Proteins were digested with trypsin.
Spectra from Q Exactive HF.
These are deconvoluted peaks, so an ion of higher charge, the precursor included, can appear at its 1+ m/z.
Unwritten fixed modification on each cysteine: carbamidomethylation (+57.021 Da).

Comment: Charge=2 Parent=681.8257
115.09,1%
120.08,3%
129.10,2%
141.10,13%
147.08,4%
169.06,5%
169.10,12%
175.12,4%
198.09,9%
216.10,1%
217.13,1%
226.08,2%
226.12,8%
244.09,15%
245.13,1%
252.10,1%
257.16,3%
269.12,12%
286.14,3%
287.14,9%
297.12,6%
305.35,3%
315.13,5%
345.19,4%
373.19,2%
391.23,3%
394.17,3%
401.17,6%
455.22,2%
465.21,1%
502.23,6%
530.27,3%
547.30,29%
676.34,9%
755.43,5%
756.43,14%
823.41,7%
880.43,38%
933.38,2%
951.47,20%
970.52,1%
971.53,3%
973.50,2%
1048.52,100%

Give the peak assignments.
175.12 → y1
547.30 → y4
676.34 → y5
823.41 → y6
880.43 → y7
951.47 → y8
1048.52 → y9
244.09 → b3
315.13 → b4
530.27 → y4-17
169.06 → b2-18
226.08 → b3-18
297.12 → b4-18
394.17 → b5-18
465.21 → b6-18
216.10 → a3
287.14 → a4
141.10 → internal-AP-28
169.10 → internal-AP
226.12 → internal-PQ
373.19 → internal-PQF
502.23 → internal-FEPQ
120.08 → imm. F

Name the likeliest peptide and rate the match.
EGGAPAGFEPQFR - 99%

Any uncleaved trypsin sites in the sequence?
There are none.

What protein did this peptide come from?
Plectin/eS10 N-terminal domain-containing protein (BJF96_g213, A0A2J8EG86), residues 142 to 154.